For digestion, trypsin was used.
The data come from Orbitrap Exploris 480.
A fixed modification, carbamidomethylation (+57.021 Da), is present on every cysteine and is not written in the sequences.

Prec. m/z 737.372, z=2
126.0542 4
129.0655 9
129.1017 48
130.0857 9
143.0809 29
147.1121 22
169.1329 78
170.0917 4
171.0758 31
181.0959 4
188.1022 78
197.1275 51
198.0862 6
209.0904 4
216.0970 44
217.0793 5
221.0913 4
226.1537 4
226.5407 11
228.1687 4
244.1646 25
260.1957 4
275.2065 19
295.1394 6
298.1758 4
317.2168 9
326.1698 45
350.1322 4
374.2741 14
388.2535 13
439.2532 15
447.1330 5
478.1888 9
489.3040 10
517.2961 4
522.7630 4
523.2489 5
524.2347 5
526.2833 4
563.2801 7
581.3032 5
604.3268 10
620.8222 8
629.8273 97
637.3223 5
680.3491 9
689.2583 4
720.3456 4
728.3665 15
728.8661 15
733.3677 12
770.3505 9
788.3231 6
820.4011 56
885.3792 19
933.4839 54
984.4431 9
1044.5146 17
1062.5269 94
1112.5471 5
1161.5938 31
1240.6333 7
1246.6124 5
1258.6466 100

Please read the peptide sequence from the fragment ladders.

The precursor at m/z 737.372, charge 2+, has a neutral mass of 1472.729 Da.

y ladder, starting at 19.018 for water plus a proton, read from the C-terminus:
y1 147.1121: +128.0943 = K
y2 275.2065: +128.0944 = K
y3 374.2741: +99.0676 = V
y4 489.3040: +115.0299 = D
y5 604.3268: +115.0228 = D
y6 733.3677: +129.0409 = E
y7 820.4011: +87.0334 = S
y8 933.4839: +113.0828 = L/I
y9 1062.5269: +129.0430 = E
y10 1161.5938: +99.0669 = V
y11 1258.6466: +97.0528 = P
The last y ion falls 215.09 short of MH+, which corresponds to possibly N + T, or Q + S (order not shown)

Combined: <215.09>PVELSEDDVKK. These steps give only the mass of each gap. Any L could be I.

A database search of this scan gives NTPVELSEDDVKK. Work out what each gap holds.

NT weighs 215.091, for the gap of 215.09.
The peptide's calculated mass is 1472.736 Da.

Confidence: very high
Interpreted peaks: y1-H2O (129.1017), y1-NH3 (130.0857), y1 (147.1121), int PV-CO (169.1329), a2 (188.1022), int PV (197.1275), b2-H2O (198.0862), b2 (216.0970), int SE (217.0793), int VK (228.1687), y2 (275.2065), b3-H2O (295.1394), int TPV (298.1758), int PVE (326.1698), y3 (374.2741), int PVEL (439.2532), int SEDD (447.1330), y4 (489.3040), y9-H2O 2+ (522.7630), b5-H2O (523.2489), b5-NH3 (524.2347), int PVELS (526.2833), y10 2+ (581.3032), y5 (604.3268), y11-H2O 2+ (620.8222), y11 2+ (629.8273), b6-NH3 (637.3223), y12 2+ (680.3491), p-H2O 2+ (728.3665), p-H2O 2+ iso1 (728.8661), y6 (733.3677), y7 (820.4011), y8 (933.4839), y9-H2O (1044.5146), y9 (1062.5269), y10 (1161.5938), y11-H2O (1240.6333), y11 (1258.6466)